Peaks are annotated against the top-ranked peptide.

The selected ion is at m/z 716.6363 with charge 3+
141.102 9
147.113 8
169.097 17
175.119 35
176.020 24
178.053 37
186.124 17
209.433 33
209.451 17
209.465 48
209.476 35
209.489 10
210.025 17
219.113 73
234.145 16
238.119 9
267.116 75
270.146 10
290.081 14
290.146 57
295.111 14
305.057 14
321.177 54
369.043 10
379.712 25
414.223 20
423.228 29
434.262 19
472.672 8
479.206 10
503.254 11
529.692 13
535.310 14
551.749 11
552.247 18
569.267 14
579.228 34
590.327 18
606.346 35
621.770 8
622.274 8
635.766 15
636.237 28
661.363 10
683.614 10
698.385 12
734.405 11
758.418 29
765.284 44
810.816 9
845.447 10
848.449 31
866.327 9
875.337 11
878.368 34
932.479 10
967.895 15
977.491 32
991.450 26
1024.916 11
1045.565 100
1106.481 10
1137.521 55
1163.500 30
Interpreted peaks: y1 at 175.119, y2 at 290.146, y5 at 636.237, y6 at 765.284, y7 at 878.368, y8 at 991.450, y9 at 1106.481, y10 at 1163.500, y13(2+) at 810.816, y14(2+) at 875.337, y15(2+) at 967.895, y16(2+) at 1024.916, y16(3+) at 683.614, b9(2+) at 579.228, b10(2+) at 635.766, y14-H2O(2+) at 866.327, a2 at 186.124
Peptide call: VNK[+57.0215]EC[+57.0215]C[+57.0215]HGDLLEC[+57.0215]ADDR, probability 0.85
Mass error: +1.9 ppm; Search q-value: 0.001; Protein match: Albumin (Alb, P07724); Residues: 265-281; Taxon: Mus musculus; Precursor neutral mass: 2146.887 Da

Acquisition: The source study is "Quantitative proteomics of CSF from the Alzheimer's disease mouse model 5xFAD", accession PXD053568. The biological material was derived from Mus musculus. Recorded for this sample: material: cerebrospinal fluid. Peptides were generated by digestion with trypsin. How were the spectra acquired? On Q Exactive HF, using HCD.